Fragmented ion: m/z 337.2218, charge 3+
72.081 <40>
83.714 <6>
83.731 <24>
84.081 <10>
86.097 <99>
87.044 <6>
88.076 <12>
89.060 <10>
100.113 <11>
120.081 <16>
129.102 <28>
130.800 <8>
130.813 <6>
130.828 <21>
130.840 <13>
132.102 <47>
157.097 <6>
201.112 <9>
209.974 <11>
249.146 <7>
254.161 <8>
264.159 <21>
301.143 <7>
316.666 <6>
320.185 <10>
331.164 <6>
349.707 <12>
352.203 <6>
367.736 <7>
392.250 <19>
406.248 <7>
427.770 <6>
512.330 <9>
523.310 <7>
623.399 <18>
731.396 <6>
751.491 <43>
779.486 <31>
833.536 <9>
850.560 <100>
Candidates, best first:
  RPQLKGVVL [95%]
Mods: none | Molecular formula: C46H84N14O11 | Theoretical neutral mass: 1008.6444 Da | Backbone bonds with an ion: 4 of 8 | Observed mass: 1008.644 Da
Peak identities: 72.081 = imm(V); 84.081 = imm(K-NH3); 86.097 = imm(L/I); 132.102 = y1; 254.161 = b2; 623.399 = b5; 751.491 = a7; 779.486 = b7

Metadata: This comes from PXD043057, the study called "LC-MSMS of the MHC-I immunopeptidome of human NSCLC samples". Sample origin: Homo sapiens. The sample: material: lung tumor tissue; clinical group: non-small cell lung carcinoma; extract: MHC class I immunoprecipitation (W6/32), eluted peptides. Protease digestion: not performed. Acquisition instrument: orbitrap.